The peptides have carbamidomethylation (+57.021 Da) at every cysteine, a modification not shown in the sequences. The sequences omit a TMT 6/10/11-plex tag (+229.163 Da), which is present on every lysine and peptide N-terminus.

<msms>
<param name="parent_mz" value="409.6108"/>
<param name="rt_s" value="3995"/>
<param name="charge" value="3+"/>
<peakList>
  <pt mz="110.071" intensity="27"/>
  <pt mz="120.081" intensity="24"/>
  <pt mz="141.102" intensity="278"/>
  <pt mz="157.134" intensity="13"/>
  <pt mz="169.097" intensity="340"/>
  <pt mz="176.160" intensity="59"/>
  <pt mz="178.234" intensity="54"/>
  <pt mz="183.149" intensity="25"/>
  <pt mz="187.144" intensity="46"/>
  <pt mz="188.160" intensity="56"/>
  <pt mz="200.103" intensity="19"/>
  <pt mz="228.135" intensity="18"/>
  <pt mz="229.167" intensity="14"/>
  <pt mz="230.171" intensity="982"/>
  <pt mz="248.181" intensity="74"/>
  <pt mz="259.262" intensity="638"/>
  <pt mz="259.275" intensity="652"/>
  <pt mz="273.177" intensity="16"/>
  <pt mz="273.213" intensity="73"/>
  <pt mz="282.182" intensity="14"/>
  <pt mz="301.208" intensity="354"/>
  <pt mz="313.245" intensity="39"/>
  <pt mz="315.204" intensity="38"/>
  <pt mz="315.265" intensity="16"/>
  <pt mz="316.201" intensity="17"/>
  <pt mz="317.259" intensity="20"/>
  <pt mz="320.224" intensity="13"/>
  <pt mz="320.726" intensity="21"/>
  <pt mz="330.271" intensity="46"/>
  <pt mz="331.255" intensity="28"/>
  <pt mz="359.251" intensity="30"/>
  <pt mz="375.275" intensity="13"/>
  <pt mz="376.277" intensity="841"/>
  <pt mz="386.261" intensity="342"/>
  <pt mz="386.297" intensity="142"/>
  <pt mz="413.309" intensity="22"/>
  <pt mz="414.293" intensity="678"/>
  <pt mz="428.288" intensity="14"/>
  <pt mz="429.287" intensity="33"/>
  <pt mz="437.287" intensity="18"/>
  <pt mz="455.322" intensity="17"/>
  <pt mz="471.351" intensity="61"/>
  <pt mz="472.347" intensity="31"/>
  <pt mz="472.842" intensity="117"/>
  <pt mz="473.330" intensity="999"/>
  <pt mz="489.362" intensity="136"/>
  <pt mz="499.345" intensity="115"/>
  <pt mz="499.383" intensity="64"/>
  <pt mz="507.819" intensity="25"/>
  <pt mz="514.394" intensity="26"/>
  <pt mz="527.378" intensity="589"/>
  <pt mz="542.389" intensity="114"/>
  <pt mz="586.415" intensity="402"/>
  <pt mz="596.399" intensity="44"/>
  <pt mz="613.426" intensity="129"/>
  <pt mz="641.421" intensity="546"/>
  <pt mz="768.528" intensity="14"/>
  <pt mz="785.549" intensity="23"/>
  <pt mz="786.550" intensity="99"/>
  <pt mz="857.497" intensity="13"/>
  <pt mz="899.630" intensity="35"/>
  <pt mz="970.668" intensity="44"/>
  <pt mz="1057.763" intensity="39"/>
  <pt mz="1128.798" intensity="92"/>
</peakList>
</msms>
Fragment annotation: int LN (228.135) | intact tag (230.171) | a1 (273.213) | b1 (301.208) | y1-NH3 (359.251) | y1 (376.277) | a2 (386.297) | b2 (414.293) | y2-H2O (455.322) | y2 (473.330) | a3 (499.383) | b3 (527.378) | y3 (586.415) | a4 (613.426) | b4 (641.421)
Interpretation: AILNLPK (secure)
PTMs: only the fixed ones
Elemental formula: C52[13C]8H105N11[15N]2O13
Precursor mass error: -4.7 ppm
Bonds covered: 6 of 6
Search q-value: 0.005
Source protein: Fructose-1,6-bisphosphatase class 3 (fbp, Q45597)
Location: 28-34
Precursor neutral mass: 1225.811 Da
Order taken from the database: none

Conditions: The sample derives from Bacillus subtilis PY79. Recorded for this sample: strain: PY79; material: mature spores; extract: high pH reversed-phase peptide fraction; fraction: 7. The proteins had been digested by trypsin. The measurements were made on Orbitrap Fusion.